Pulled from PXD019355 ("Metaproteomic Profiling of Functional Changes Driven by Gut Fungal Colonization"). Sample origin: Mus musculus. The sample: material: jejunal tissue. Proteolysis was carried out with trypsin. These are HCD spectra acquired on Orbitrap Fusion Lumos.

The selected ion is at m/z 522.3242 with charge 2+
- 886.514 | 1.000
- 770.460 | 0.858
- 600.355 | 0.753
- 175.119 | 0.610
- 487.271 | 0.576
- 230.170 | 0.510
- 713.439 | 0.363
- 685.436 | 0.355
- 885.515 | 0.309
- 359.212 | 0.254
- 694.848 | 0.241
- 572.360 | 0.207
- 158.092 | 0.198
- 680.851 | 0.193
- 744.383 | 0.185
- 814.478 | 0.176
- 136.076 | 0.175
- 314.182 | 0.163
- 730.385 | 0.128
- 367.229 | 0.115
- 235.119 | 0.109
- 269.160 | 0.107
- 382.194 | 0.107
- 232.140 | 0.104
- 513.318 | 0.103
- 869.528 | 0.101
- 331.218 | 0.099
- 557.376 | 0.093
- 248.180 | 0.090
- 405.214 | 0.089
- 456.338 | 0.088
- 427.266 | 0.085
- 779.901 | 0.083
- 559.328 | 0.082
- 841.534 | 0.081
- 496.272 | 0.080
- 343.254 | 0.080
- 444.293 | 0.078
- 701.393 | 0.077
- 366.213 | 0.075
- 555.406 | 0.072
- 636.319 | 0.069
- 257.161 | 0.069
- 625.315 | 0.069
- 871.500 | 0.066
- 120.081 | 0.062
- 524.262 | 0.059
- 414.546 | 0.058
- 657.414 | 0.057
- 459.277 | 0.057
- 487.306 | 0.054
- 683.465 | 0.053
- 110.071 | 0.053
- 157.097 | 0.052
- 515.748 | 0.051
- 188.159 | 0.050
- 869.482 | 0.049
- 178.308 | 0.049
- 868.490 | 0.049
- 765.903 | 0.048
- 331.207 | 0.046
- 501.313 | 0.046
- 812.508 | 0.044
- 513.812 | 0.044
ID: [TMT6plex]-EQLLGVR, probability 0.95
Mods: a TMT 6/10/11-plex tag on the N-terminus; Formula: C43[13C]4H83N12[15N]O13; Share of listed intensity explained: 55%; Backbone bonds with an ion: 6 of 6; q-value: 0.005; From protein: Hexokinase HKDC1 (Hkdc1, Q91W97); Organism: Mus musculus; Stretches of unproven order: none
Ion assignments:
770.460: b5+
600.355: b3+
175.119: y1+
487.271: b2+
230.170: cleaved tag
713.439: b4+
685.436: y6+
359.212: b1+
572.360: a3+
158.092: y1-NH3+
314.182: y3-NH3+
513.318: prec-H2O++
869.528: b6+
331.218: a1+
557.376: y5+
427.266: y4-NH3+
841.534: a6+
444.293: y4+
257.161: y2-NH3+
459.277: a2+
157.097: int. GV
331.207: y3+
513.812: prec-NH3++